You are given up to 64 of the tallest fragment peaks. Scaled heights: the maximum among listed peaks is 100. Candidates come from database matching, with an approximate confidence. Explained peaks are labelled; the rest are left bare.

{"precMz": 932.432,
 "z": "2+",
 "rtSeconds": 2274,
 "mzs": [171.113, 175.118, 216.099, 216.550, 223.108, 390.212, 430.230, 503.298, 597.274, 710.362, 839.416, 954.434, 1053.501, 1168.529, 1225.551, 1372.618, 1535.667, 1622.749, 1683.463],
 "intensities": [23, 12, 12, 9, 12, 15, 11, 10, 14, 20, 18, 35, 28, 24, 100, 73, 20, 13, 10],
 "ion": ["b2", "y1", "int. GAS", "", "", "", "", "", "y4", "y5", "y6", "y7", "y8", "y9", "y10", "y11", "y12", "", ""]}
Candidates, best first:
#1 IGASYFGDVDEIC(cam)VYR	99%
Mods: carbamidomethylation on C13 | Theoretical neutral mass: 1862.8509 Da | Matched intensity: 83% | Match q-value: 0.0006 | Observed mass: 1862.849 Da | Residues the ladder does not order: I1-G2, A3-S4, C13-Y15

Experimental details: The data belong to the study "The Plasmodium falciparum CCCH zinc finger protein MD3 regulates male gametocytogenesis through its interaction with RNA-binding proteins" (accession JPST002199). BioID proximity labelling in gametocytes, streptavidin enrichment of biotinylated proteins, then LC-MS/MS proteomics. Sample details: organism: Plasmodium falciparum. The digest was prepared with trypsin. How were the ions fragmented? By HCD.